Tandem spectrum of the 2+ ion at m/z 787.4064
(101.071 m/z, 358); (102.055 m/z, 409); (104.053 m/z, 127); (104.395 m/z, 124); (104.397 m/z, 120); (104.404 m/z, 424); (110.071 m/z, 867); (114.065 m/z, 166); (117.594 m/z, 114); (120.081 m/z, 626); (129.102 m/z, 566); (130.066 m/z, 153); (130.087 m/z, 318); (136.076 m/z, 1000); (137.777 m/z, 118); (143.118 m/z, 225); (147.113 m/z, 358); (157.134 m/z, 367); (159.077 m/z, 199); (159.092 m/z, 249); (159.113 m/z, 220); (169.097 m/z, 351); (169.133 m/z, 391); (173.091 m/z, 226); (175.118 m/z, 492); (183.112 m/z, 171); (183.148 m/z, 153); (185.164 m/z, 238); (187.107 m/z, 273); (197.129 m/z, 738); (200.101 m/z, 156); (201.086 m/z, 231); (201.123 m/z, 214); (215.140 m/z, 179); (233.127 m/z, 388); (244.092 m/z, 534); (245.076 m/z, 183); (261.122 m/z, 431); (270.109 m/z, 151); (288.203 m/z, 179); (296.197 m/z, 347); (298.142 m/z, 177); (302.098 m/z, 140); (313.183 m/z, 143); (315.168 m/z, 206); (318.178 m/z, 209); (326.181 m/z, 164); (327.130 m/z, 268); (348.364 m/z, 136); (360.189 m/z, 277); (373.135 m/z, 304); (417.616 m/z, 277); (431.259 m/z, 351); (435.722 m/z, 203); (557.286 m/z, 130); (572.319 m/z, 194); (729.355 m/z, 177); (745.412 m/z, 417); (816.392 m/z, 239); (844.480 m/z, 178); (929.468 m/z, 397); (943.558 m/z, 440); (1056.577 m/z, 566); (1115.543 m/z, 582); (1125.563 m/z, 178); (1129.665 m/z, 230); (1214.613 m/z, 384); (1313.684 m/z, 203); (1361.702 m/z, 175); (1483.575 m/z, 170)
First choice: YPVVWLEDTQPAR
Estimated confidence: high
Modifications: none | Elemental formula: C73H108N18O21 | Monoisotopic mass: 1572.7936 Da | Mass error: +2.9 ppm | Backbone bonds with an ion: 7 of 12 | Protein: tRNA 2-selenouridine synthase (selU, Q7WE96) | Position in protein: 236-248 | Species: Bordetella bronchiseptica
Matched peaks: 101.071 (imm. Q), 102.055 (imm. E), 136.076 (imm. Y), 159.092 (imm. W), 175.118 (y1), 233.127 (a2), 261.122 (b2), 296.197 (internal PVV), 326.181 (y3-NH3), 360.189 (b3), 572.319 (y5), 816.392 (y7), 929.468 (y8), 1115.543 (y9), 1214.613 (y10), 1313.684 (y11)

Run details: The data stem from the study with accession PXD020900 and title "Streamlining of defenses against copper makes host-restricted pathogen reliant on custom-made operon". This one is from Bordetella bronchiseptica. The sample: material: cells; medium: Stainer-Scholte medium. The enzyme used for digestion was trypsin. The experiment used Q Exactive as its mass spectrometer.